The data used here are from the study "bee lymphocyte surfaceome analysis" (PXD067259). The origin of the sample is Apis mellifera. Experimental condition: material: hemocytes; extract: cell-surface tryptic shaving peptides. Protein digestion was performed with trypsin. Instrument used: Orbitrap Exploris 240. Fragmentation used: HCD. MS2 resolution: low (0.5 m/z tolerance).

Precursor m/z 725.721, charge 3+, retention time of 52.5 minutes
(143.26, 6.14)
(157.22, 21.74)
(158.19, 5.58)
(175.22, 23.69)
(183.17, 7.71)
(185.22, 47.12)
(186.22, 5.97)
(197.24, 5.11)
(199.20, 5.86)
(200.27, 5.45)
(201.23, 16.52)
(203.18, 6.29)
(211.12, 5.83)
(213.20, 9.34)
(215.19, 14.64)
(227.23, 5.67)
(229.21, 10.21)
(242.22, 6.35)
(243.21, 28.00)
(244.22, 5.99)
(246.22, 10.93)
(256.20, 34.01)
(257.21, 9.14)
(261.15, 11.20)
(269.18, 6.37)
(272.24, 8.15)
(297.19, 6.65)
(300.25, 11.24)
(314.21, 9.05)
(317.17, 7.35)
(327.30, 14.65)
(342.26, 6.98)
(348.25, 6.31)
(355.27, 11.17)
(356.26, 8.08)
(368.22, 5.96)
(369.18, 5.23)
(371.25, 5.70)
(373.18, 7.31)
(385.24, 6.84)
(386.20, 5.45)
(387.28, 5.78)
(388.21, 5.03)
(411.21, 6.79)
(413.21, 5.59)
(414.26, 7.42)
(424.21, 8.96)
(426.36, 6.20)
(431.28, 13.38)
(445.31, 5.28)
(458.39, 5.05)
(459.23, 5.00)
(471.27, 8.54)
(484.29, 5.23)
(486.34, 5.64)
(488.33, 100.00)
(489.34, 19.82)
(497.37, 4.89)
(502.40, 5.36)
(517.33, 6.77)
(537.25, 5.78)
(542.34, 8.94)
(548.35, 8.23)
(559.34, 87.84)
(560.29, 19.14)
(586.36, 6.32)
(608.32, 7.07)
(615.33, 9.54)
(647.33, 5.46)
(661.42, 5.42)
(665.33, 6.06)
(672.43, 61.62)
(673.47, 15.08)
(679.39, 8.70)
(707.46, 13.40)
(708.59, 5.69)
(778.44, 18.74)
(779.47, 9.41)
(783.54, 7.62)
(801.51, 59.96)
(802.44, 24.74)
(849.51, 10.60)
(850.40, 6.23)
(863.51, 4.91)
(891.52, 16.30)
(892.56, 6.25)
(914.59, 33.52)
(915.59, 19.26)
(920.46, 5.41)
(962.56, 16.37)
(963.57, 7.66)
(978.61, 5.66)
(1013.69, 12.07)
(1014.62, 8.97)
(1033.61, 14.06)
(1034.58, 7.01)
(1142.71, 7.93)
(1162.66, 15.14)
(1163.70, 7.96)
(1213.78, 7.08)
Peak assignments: y1 (175.22) | y2 (246.22) | y3 (317.17) | y4 (431.28) | y5 (488.33) | y6 (559.34) | y7 (672.43) | y8 (801.51) | y9 (914.59) | y10 (1013.69) | y11 (1142.71) | y12 (1213.78) | b2 (185.22) | b3 (256.20) | b4 (355.27) | b5 (486.34) | b6 (615.33) | b7 (778.44) | b8 (891.52) | b9 (962.56) | b10 (1033.61) | b10++ (517.33) | b11 (1162.66) | y2-NH3 (229.21) | y3-NH3 (300.25) | y4-NH3 (414.26) | y5-NH3 (471.27) | y6-NH3 (542.34) | y8-H2O (783.54) | a2 (157.22) | a4 (327.30) | y5 M+1 (489.34) | y6 M+1 (560.29) | y7 M+1 (673.47) | b7 M+1 (779.47) | y8 M+1 (802.44) | b8 M+1 (892.56) | y9 M+1 (915.59) | b9 M+1 (963.57) | y10 M+1 (1014.62) | b10 M+1 (1034.58) | b11 M+1 (1163.70)
Candidate: LAAVMEYLAAEVLELAGNAAR (prob. 99%)
Mods: none; Matched intensity: 67%; Specificity: one end was not made by the enzyme; Order taken from the database: L1-A2